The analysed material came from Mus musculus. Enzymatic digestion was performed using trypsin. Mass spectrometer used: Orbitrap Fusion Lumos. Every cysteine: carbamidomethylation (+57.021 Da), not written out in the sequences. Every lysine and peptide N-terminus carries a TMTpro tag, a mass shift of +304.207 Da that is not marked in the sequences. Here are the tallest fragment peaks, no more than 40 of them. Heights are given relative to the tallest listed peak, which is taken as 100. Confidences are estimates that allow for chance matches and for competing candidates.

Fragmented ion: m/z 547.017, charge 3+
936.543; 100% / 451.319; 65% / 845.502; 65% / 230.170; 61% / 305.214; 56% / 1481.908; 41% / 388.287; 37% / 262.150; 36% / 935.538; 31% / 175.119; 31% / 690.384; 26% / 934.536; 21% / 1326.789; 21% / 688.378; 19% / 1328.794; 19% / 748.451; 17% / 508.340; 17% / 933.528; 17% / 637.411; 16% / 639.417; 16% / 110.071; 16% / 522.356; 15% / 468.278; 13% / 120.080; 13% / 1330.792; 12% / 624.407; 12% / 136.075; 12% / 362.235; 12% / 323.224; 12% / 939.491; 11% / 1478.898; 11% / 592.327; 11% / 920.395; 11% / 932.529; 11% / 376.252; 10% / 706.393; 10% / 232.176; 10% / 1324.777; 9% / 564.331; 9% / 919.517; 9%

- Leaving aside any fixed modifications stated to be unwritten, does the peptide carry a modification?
  No, there is none to report.

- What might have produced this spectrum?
  GKPPEAK [very strong, 99%]

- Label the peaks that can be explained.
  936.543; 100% [?] / 451.319; 65% [y1] / 845.502; 65% [y5] / 230.170; 61% [?] / 305.214; 56% [tag ion] / 1481.908; 41% [?] / 388.287; 37% [?] / 262.150; 36% [?] / 935.538; 31% [?] / 175.119; 31% [?] / 690.384; 26% [?] / 934.536; 21% [?] / 1326.789; 21% [?] / 688.378; 19% [?] / 1328.794; 19% [?] / 748.451; 17% [y4] / 508.340; 17% [?] / 933.528; 17% [?] / 637.411; 16% [?] / 639.417; 16% [?] / 110.071; 16% [?] / 522.356; 15% [y2] / 468.278; 13% [?] / 120.080; 13% [?] / 1330.792; 12% [?] / 624.407; 12% [?] / 136.075; 12% [?] / 362.235; 12% [b1] / 323.224; 12% [?] / 939.491; 11% [?] / 1478.898; 11% [?] / 592.327; 11% [?] / 920.395; 11% [?] / 932.529; 11% [?] / 376.252; 10% [?] / 706.393; 10% [?] / 232.176; 10% [?] / 1324.777; 9% [?] / 564.331; 9% [?] / 919.517; 9% [?]

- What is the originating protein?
  Probable tRNA (uracil-O(2)-)-methyltransferase (Trmt44, Q9D2Q2), residues 655 to 661.

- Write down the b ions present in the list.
  b1.

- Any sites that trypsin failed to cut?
  Zero.

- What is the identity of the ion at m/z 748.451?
  The peak at m/z 748.451 belongs to y4, i.e. the last 4 residues (PEAK), charge 1+.